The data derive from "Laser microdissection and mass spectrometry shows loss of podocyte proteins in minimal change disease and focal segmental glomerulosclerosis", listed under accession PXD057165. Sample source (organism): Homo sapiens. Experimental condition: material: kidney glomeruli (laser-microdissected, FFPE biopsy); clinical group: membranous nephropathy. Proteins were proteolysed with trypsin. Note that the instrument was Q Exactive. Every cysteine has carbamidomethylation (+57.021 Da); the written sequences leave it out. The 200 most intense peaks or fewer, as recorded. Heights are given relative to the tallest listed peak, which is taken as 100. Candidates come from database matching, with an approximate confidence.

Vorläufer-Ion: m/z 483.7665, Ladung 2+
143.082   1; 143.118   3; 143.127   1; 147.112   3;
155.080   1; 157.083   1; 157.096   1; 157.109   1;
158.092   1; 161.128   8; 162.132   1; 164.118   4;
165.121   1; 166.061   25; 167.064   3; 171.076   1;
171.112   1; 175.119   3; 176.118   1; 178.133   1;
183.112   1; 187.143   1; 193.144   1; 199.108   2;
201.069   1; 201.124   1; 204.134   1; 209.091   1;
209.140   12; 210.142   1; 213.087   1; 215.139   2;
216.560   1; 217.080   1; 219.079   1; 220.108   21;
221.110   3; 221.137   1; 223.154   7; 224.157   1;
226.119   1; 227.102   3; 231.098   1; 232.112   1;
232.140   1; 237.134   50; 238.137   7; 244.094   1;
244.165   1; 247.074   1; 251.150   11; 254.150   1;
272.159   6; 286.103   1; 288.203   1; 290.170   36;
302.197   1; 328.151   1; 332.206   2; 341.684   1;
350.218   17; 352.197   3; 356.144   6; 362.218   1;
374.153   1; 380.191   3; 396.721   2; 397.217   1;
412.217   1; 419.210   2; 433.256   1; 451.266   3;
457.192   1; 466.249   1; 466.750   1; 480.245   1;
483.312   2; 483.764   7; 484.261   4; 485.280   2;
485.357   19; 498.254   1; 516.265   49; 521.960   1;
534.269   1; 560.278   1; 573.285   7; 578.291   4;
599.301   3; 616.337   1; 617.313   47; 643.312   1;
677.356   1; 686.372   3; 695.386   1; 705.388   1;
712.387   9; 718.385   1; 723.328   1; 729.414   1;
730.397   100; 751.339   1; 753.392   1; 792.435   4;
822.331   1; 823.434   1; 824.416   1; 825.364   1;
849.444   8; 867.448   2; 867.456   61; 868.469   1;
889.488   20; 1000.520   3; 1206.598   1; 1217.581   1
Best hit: VHLTPEEK(me)
Estimated probability: 75%
Alternative assignments: VHLTPEE(me)K, probability 10%
The peaks do not settle the modification site.
Neutral mass: 965.518 Da
Peaks accounted for under the best match: 143.12 [y1-18], 161.13 [y1], 162.13 [y1 isotope], 171.11 [int(TP-28)], 187.14 [int(LT-28)], 199.11 [int(TP)], 209.09 [int(PE-18)], 209.14 [a2], 210.14 [a2 isotope], 215.14 [int(LT)], 223.15 [int(HL-28)], 224.16 [int(HL-28) isotope], 227.10 [int(PE)], 237.13 [b2], 238.14 [b2 isotope], 251.15 [int(HL)], 272.16 [y2-18], 290.17 [y2], 328.15 [int(TPE)], 332.21 [b3-18], 350.22 [b3], 352.20 [int(HLT)], 356.14 [int(PEE)], 419.21 [y3], 433.26 [b4-18], 451.27 [b4], 457.19 [int(TPEE)], 483.76 [p^2], 484.26 [p^2 isotope], 498.25 [y4-18], 516.27 [y4], 599.30 [y5-18], 617.31 [y5], 677.36 [b6], 712.39 [y6-18], 730.40 [y6], 849.44 [y7-18], 867.46 [y7]